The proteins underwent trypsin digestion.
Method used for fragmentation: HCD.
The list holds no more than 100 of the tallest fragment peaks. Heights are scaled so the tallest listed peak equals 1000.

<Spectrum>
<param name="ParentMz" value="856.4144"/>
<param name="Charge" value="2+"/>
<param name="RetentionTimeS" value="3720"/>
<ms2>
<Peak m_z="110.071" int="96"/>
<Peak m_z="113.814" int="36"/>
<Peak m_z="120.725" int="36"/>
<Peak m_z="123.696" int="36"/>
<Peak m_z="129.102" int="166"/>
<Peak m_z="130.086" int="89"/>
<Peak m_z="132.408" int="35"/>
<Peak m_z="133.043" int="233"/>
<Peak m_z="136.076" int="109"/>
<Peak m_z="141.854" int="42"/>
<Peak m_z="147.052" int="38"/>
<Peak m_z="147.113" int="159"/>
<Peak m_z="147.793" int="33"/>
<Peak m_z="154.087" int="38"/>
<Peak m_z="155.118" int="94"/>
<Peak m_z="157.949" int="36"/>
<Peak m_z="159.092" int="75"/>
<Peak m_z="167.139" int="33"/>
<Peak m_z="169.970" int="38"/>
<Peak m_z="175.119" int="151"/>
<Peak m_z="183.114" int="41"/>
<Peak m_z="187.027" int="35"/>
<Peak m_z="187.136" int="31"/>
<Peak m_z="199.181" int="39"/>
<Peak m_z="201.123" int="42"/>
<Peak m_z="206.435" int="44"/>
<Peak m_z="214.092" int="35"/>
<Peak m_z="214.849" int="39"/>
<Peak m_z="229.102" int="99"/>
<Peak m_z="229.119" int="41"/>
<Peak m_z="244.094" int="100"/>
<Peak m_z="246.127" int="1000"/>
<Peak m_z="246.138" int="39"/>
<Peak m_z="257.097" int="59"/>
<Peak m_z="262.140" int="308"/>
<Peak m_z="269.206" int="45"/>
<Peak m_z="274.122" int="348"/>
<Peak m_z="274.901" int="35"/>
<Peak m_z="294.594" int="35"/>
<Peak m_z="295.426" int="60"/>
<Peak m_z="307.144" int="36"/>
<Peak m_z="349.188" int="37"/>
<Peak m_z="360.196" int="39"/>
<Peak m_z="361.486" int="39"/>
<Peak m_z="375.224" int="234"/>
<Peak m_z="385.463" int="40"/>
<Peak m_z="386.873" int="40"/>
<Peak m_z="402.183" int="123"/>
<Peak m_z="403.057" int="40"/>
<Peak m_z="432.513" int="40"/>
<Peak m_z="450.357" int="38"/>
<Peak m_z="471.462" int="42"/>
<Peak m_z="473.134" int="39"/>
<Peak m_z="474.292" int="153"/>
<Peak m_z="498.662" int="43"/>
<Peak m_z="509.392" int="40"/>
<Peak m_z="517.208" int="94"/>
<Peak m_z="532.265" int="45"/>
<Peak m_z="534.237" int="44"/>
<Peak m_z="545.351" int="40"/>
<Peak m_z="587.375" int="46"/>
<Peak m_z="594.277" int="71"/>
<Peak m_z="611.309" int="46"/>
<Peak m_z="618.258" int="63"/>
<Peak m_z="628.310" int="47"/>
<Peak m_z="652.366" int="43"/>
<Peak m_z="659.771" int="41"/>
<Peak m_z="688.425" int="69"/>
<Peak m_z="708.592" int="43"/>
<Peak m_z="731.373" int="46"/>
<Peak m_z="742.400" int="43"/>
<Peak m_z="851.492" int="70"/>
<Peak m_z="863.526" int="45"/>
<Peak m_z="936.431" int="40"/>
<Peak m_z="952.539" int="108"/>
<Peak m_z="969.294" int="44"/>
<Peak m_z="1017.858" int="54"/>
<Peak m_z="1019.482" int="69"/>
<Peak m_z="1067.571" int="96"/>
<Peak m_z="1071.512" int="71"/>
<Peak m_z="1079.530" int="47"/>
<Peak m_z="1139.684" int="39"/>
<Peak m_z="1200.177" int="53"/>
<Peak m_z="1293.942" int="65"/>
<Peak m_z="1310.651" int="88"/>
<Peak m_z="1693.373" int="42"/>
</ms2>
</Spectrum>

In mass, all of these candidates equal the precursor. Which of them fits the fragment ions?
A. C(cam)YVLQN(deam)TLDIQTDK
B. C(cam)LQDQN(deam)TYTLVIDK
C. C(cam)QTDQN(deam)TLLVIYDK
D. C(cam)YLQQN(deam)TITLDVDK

B, namely C(cam)LQDQN(deam)TYTLVIDK. Totals of matched b and y ions: 2 for A, 13 for B, 3 for C and 2 for D.

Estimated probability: 0.95
Assignments: y1-H2O 129.102, y1-NH3 130.086, a1 133.043, imm Y 136.076, y1 147.113, internal-ID-CO 201.123, internal-ID 229.119, internal-QD 244.094, a2 246.127, y2 262.140, b2 274.122, y3 375.224, b3 402.183, y4 474.292, b4 517.208, y5 587.375, y6 688.425, y7 851.492, y8 952.539, y9 1067.571, y11 1310.651